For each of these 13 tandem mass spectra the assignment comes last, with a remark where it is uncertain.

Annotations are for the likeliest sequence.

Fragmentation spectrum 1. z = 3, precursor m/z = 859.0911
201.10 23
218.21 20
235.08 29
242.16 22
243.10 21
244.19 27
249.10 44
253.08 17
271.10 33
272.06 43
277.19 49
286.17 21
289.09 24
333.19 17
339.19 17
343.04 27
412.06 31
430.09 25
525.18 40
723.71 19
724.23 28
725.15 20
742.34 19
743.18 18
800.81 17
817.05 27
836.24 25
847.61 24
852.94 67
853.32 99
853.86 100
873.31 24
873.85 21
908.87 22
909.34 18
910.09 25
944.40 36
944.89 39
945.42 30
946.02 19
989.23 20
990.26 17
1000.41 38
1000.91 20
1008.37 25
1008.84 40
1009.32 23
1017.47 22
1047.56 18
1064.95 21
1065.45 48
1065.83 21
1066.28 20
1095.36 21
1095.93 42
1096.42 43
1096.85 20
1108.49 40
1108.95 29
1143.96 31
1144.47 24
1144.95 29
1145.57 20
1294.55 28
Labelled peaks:
218.21,y(2) +AK
333.19,y(3) +D
724.23,y(13)(2+)
817.05,y(15)(2+) +AD
873.31,y(16)(2+) +I
908.87,y(17)(2+) +A
944.89,y(18)(2+) +A
1008.84,y(19)(2+) +Q
1065.45,y(20)(2+) +L
1108.49,y(21)(2+) +S
1143.96,y(22)(2+) +A
289.09,b(2) +QC[Carbamidomethyl]
836.24,b(16)(2+)
201.10,y(2)-17
271.10,b(2)-18
272.06,b(2)-17
343.04,b(3)-17
430.09,b(4)-17
742.34,b(7)-17
853.32,parent-18(3+)
Peptide candidates: {"QC[Carbamidomethyl]ASLQAAIADAEQRGEMALKDAK": "99%"}
Modifications: carbamidomethylation on C2
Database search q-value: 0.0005
Order not fixed by the main ion series: Q1-C2, A10-D11, A12-G16, E17-K21, A23-K24

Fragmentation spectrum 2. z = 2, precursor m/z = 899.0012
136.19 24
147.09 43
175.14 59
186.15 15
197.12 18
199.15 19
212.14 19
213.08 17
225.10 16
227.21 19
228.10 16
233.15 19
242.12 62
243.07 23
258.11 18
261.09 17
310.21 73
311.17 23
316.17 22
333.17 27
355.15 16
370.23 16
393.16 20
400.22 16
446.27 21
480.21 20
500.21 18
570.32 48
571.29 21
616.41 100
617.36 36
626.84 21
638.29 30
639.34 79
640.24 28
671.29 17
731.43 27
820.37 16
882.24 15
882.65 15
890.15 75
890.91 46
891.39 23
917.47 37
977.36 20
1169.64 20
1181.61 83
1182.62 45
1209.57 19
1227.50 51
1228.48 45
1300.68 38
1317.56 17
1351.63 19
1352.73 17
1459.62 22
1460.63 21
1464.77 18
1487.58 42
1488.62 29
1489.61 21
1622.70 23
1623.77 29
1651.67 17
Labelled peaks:
175.14,y(1) +R
333.17,y(3) +SA
446.27,y(4) +I
616.41,y(6) +AV
731.43,y(7) +D
917.47,y(9) +GE
242.12,b(2) +IQ
355.15,b(3) +I
1181.61,b(10)
626.84,b(11)(2+) +A
1351.63,b(12) +V
1464.77,b(13) +I
316.17,y(3)-17
1169.64,y(11)-17
225.10,b(2)-17
890.15,parent-18(2+)
617.36,y(6) isotope
1182.62,b(10) isotope
1352.73,b(12) isotope
Peptide candidates: {"IQIQQLRGEDAVISAR": "99%"}
Modifications: none
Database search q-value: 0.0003
Order not fixed by the main ion series: I1-Q2, Q4-R7, G8-E9, S14-A15

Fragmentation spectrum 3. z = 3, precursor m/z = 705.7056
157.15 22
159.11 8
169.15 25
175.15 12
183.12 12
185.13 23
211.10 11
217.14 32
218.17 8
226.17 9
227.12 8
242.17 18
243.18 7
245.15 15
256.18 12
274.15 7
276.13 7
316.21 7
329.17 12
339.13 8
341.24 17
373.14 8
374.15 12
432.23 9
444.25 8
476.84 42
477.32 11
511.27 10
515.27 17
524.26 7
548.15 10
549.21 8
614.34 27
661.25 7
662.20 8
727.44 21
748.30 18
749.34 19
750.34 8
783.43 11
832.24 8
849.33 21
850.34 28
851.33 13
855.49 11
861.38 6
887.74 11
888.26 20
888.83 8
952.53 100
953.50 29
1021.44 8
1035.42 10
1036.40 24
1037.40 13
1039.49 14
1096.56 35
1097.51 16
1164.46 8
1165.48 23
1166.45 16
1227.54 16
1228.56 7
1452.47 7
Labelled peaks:
175.15,y(1) +R
524.26,y(3) +YW
861.38,y(6) +SHL
1021.44,y(7) +C[Carbamidomethyl]
511.27,y(7)(2+)
888.26,y(14)(2+)
242.17,b(2) +LK
341.24,b(3) +V
276.13,b(5)(2+) +PI
548.15,b(10)(2+)
157.15,y(1)-18
159.11,imm. W
Peptide candidates: {"LKVPIIDSEVC[Carbamidomethyl]SHLYWR": "90%"}
Modifications: carbamidomethylation on C11
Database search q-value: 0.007
Order not fixed by the main ion series: L1-K2, P4-I5, I6-V10, S12-L14, Y15-W16

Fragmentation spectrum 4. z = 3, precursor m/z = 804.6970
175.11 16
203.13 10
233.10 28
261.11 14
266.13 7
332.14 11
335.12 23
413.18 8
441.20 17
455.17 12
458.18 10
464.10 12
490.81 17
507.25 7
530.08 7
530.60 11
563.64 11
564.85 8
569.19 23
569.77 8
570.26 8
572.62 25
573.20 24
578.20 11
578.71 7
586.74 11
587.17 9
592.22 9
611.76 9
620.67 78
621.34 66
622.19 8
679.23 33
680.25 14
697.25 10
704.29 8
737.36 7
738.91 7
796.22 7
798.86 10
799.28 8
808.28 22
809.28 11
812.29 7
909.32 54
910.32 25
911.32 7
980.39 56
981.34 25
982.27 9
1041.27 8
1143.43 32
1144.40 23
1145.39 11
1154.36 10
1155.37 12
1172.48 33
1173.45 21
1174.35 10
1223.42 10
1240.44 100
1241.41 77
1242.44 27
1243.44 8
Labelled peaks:
175.11,y(1) +R
335.12,y(2) +C[Carbamidomethyl]
464.10,y(3) +E
592.22,y(4) +K
679.23,y(5) +S
808.28,y(6) +E
909.32,y(7) +T
455.17,y(7)(2+)
980.39,y(8) +A
490.81,y(8)(2+)
1143.43,y(9) +Y
1240.44,y(10) +P
620.67,y(10)(2+)
737.36,y(18)(3+)
203.13,b(2) +MA
441.20,b(4) +TH
569.19,b(5) +Q
697.25,b(6) +K
812.29,b(7) +D
530.08,b(9)(2+) +C[Carbamidomethyl]S
1172.48,b(10) +L
586.74,b(10)(2+)
611.76,y(10)-18(2+)
413.18,a(4)
798.86,parent-18(3+)
809.28,y(6) isotope
910.32,y(7) isotope
981.34,y(8) isotope
1144.40,y(9) isotope
1173.45,b(10) isotope
1241.41,y(10) isotope
Peptide candidates: {"MATHQKDC[Carbamidomethyl]SLPYATESKEC[Carbamidomethyl]R": "99%"}
Modifications: carbamidomethylation on C8 and carbamidomethylation on C19
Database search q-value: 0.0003
Order not fixed by the main ion series: M1-A2, T3-H4, C8-S9

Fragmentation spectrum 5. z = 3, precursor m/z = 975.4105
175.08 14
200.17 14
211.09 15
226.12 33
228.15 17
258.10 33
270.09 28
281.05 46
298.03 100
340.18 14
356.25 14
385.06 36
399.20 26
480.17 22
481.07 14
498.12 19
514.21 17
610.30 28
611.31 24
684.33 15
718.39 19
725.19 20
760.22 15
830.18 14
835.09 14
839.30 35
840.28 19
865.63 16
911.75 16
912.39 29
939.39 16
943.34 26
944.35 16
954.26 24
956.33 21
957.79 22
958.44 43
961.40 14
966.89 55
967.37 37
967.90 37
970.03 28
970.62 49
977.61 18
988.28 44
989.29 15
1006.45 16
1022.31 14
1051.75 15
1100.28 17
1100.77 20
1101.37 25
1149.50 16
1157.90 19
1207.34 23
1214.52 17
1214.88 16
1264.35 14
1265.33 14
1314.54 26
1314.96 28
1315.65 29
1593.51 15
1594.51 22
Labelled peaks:
175.08,y(1) +R
839.30,y(6)
954.26,y(7) +D
1101.37,y(8) +F
1593.51,y(12)
865.63,y(13)(2+) +H
939.39,y(14)(2+) +F
988.28,y(15)(2+) +P
1051.75,y(16)(2+) +K
1100.77,y(17)(2+) +P
1157.90,y(18)(2+) +N
298.03,b(2) +C[Carbamidomethyl]H
385.06,b(3) +S
498.12,b(4) +I
725.19,b(6) +IN
912.39,b(15)(2+)
480.17,b(4)-18
270.09,a(2)
840.28,y(6) isotope
Peptide candidates: {"C[Carbamidomethyl]HSIINPKPFHSNC[Carbamidomethyl]MFDTC[Carbamidomethyl]NC[Carbamidomethyl]ER": "99%"}
Modifications: carbamidomethylation on C1, carbamidomethylation on C14, carbamidomethylation on C19 and carbamidomethylation on C21
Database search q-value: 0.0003
Order not fixed by the main ion series: C1-H2, S12-M15, T18-E22

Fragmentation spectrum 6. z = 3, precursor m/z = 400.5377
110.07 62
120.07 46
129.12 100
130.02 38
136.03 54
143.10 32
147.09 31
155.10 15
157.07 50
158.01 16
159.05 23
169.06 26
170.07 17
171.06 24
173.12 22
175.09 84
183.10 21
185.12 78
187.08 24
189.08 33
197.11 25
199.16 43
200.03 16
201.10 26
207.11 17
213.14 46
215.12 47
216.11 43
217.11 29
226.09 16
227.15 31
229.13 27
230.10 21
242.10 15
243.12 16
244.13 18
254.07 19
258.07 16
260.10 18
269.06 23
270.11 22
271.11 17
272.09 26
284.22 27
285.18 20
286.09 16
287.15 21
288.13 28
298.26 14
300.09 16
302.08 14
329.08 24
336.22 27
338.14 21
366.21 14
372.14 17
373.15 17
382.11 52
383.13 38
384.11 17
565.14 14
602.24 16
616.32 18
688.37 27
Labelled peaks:
175.09,y(1) +R
272.09,y(2) +P
373.15,y(3) +T
199.16,b(2) +TP
329.08,b(7)(2+)
157.07,y(1)-18
171.06,a(2)
258.07,a(3)
372.14,y(7)(2+) or a(4)
Peptide candidates: {"TPSNGAEGLTPR": "98%"}
Modifications: none
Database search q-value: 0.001
Order not fixed by the main ion series: T1-P2, S3-E7, G8-L9

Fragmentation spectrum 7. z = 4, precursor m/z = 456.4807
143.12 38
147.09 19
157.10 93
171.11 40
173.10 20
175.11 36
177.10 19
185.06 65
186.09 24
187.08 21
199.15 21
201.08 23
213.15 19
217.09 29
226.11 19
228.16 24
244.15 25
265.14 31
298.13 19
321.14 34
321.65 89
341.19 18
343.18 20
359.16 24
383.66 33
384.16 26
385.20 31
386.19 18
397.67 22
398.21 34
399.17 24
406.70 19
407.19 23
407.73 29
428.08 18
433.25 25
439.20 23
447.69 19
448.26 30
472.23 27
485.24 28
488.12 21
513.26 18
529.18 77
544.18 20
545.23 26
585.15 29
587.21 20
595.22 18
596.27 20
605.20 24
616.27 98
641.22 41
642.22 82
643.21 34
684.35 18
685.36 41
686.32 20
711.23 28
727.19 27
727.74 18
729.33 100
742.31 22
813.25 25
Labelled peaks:
175.11,y(1) +R
485.24,y(3) +M[Oxidation]Y
488.12,y(7)(2+)
228.16,b(2) +VQ
341.19,b(3) +I
398.21,b(4) +G
585.15,b(9)(2+)
641.22,b(10)(2+) +L
157.10,y(1)-18
Peptide candidates: {"VQIGKC[Carbamidomethyl]YYRLGM[Oxidation]YR": "75%", "other": "25%"}

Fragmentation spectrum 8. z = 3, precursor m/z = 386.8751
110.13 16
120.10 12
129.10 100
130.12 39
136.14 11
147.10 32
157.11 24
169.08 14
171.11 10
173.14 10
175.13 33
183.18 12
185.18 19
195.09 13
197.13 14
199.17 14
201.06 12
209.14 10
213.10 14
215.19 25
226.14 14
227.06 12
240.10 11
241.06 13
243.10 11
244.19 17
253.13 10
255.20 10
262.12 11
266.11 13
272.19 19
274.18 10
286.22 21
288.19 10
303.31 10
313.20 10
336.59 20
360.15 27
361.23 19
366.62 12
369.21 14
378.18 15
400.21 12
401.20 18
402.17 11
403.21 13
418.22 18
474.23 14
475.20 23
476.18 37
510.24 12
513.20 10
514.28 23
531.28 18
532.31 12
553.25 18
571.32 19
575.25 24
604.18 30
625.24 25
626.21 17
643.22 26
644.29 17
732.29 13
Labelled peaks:
175.13,y(1) +R
401.20,y(3) +II
575.25,y(5) +SS
226.14,b(2) +QP
313.20,b(3) +S
400.21,b(4) +S
244.19,b(5)(2+) +S
288.19,y(2) or y(5)(2+)
336.59,y(6)(2+) or b(7)(2+)
Peptide candidates: {"QPSSSPSSIIR": "90%"}
Modifications: none
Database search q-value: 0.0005
Order not fixed by the main ion series: Q1-P2

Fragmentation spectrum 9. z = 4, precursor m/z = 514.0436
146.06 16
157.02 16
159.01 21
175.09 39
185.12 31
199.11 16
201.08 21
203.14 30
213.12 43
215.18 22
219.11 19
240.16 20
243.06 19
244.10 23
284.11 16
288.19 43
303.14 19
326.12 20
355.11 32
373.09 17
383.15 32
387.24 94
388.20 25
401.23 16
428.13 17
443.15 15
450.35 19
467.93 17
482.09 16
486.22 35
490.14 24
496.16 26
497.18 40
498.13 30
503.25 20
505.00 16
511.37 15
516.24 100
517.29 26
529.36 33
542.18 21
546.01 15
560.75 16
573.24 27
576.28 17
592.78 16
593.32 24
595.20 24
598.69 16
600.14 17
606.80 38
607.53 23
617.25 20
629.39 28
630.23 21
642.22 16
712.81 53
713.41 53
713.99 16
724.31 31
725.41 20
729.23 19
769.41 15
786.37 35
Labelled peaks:
175.09,y(1) +R
288.19,y(2) +L
387.24,y(3) +V
516.24,y(4) +E
629.39,y(5) +L
244.10,b(3) +SGV
373.09,b(4) +E
606.80,b(11)(2+)
769.41,b(14)(2+) +PDL
355.11,b(4)-18
712.81,b(13)(2+) or y(12)(2+)
388.20,y(3) isotope
517.29,y(4) isotope
Peptide candidates: {"SGVEKEVEKLLPDLEVLR": "99%"}
Modifications: none
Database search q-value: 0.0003
Order not fixed by the main ion series: S1-V3, K5-L11, P12-D13

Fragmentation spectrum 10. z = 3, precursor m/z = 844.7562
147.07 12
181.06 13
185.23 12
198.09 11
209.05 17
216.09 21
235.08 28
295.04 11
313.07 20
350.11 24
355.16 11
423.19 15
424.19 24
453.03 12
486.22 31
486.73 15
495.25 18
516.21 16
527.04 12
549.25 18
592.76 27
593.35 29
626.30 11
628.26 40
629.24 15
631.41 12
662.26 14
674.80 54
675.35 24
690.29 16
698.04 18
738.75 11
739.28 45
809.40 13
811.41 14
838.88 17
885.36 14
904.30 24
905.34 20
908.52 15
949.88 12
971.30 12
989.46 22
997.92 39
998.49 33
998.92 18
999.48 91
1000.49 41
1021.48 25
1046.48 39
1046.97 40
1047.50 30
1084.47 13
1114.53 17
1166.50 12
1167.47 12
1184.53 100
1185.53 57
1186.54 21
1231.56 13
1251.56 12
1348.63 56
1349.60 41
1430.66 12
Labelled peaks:
147.07,y(1) +K
628.26,y(5)
885.36,y(7) +KE
1184.53,y(10) +PTT
592.76,y(10)(2+)
1430.66,y(12) +FV
949.88,y(16)(2+)
997.92,y(17)(2+) +P
1046.97,y(18)(2+) +P
313.07,b(3) +QPS
989.46,b(9)
1348.63,b(12) +IFV
674.80,b(12)(2+)
216.09,y(2)-18
739.28,y(6)-18
1166.50,y(10)-18
209.05,b(2)-17
295.04,b(3)-18
423.19,b(4)-18
424.19,b(4)-17
1084.47,b(10)-18
1231.56,b(11)-18
198.09,a(2)
838.88,parent-18(3+)
629.24,y(5) isotope
1185.53,y(10) isotope
1349.60,b(12) isotope
Peptide candidates: {"QPSQPPPQEIFVPTTKEPC[Carbamidomethyl]HSK": "90%"}
Modifications: carbamidomethylation on C19
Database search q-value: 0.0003
Order not fixed by the main ion series: Q1-S3, P7-E9, F11-V12, P13-T15, K16-E17, P18-S21

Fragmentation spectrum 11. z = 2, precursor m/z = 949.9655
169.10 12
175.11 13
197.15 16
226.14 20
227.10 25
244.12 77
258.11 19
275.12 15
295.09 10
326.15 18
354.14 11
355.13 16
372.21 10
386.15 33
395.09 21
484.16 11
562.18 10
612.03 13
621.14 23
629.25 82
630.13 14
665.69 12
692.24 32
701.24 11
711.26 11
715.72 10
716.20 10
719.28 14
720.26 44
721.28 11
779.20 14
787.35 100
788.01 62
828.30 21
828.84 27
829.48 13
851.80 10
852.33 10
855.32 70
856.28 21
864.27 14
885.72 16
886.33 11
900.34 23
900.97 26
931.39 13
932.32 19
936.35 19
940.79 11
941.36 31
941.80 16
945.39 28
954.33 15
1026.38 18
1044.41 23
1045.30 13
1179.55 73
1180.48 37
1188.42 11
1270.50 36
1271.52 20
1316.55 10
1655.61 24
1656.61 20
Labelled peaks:
244.12,y(2) +PK
372.21,y(3) +Q
629.25,y(5) +PC[Carbamidomethyl]
855.32,y(7) +PE
954.33,y(8) +V
1179.55,y(10) +PK
1316.55,y(11) +H
787.35,y(13)(2+) +PC[Carbamidomethyl]
852.33,y(14)(2+) +E
900.34,y(15)(2+) +P
197.15,b(2) +VP
326.15,b(3) +E
720.26,b(6) +PC[Carbamidomethyl]H
945.39,b(8) +PK
1044.41,b(9) +V
1270.50,b(11) +PE
1655.61,b(14) +PC[Carbamidomethyl]Q
828.30,b(14)(2+)
226.14,y(2)-18
227.10,y(2)-17
354.14,y(3)-18
355.13,y(3)-17
936.35,y(8)-18
1026.38,b(9)-18
169.10,a(2)
395.09,a(4)
692.24,a(6)
941.36,parent-18(2+)
630.13,y(5) isotope
721.28,b(6) isotope
856.28,y(7) isotope
1045.30,b(9) isotope
1180.48,y(10) isotope
1271.52,b(11) isotope
1656.61,b(14) isotope
Peptide candidates: {"VPEPC[Carbamidomethyl]HPKVPEPC[Carbamidomethyl]QPK": "99%"}
Modifications: carbamidomethylation on C5 and carbamidomethylation on C13
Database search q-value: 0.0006
Order not fixed by the main ion series: P4-C5, P7-K8, P10-E11, P12-C13, P15-K16

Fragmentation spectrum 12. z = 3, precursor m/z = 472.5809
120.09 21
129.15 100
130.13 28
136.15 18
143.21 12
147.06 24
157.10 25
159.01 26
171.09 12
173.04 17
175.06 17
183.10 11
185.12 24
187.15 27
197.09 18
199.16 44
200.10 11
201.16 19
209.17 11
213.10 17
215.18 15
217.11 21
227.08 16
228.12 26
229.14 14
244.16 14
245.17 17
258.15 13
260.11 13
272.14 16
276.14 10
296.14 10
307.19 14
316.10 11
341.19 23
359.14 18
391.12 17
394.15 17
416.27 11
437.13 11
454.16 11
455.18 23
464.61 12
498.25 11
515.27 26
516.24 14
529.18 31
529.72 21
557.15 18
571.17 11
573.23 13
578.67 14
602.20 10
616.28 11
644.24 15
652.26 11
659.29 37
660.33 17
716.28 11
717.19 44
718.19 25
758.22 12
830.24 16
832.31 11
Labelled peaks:
147.06,y(1) +K
244.16,y(2) +P
529.18,y(5) +VVS
276.14,b(3) +AGF
258.15,b(3)-18
129.15,b(2) or y(1)-18
120.09,imm. F
Peptide candidates: {"AGFPGGGNTQVVSPK": "75%", "SENAGAQGWLAALK": "5%", "other": "20%"}
The fragments do not clearly separate these candidates.

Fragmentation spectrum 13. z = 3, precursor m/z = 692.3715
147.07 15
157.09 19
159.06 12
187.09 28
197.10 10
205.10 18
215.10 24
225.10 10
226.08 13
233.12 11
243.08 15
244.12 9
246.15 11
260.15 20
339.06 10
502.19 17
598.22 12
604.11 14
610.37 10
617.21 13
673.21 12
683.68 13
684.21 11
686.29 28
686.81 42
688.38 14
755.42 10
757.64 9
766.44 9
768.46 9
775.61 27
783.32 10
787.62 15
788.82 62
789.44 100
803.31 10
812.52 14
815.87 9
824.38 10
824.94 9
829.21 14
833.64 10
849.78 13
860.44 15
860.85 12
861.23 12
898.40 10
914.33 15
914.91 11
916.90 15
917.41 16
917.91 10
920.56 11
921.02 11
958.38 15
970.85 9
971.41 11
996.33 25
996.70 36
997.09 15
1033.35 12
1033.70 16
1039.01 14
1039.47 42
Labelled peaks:
147.07,y(1) +K
755.42,y(7)
812.52,y(8) +G
215.10,b(4)(2+)
226.08,b(2)-18 or y(2)-18
916.90,y(17)(2+) or b(17)(2+)
686.81,parent-18(3+)
159.06,imm. W
Peptide candidates: {"WGKGLHGLEERGDSVPIPK": "90%"}
Modifications: none
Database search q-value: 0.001
Order not fixed by the main ion series: W1-G4, L5-R11, D13-P18

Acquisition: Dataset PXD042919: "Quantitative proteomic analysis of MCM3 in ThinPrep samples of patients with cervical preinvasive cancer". Sample source (organism): Homo sapiens. Digestion: trypsin. The fragment scans are low resolution (about ±0.5 m/z).